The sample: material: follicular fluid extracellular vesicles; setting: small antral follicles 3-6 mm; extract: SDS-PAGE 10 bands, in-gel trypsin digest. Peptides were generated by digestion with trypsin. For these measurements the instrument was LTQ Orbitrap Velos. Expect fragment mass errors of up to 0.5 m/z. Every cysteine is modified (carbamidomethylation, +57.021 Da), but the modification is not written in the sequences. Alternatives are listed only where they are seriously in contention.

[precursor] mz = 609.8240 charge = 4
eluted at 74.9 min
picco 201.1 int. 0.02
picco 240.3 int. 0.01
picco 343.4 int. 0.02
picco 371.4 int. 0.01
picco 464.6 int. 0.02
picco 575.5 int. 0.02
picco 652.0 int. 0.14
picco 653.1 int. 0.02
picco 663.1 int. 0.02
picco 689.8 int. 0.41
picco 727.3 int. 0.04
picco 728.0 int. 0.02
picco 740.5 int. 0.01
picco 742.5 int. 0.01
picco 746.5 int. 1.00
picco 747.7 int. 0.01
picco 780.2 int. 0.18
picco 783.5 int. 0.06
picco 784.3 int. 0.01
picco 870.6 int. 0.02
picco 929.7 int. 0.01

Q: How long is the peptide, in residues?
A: The peptide has 22 residues.

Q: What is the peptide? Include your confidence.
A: VTGIITQGARDFGHIQYVAAYR, probability 0.99

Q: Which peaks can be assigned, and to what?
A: 201.1 b2 | 652.0 y17^3 | 663.1 y11^2 | 689.8 y18^3 | 746.5 y20^3 | 780.2 y21^3